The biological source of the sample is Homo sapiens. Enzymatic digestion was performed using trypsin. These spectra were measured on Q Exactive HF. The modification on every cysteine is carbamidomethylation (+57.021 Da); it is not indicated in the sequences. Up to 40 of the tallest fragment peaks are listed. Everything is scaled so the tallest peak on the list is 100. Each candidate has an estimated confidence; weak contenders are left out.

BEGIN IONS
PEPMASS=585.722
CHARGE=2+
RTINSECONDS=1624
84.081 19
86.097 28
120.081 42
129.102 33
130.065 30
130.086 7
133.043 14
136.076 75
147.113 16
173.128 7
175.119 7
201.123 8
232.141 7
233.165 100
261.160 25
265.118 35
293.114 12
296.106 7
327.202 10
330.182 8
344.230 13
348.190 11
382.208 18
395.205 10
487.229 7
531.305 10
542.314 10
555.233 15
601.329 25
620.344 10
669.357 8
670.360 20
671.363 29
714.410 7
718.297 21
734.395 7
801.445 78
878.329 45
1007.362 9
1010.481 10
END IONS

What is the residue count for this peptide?
Residue count: 8.

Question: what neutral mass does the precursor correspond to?
Subtract 1.00728 from the m/z and multiply the result by 2: 1169.429 Da.

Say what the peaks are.
133.043 [immonium C(cam)], 136.076 [immonium Y], 175.119 [y1], 232.141 [y2], 265.118 [a2], 293.114 [b2], 395.205 [y3], 555.233 [y4], 718.297 [y5], 878.329 [y6], 1007.362 [y7]

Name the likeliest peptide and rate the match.
1. YQ(deam)CYCYGR (confident)

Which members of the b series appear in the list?
b2.

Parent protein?
Fibronectin (FN1, P02751), residues 585 to 592.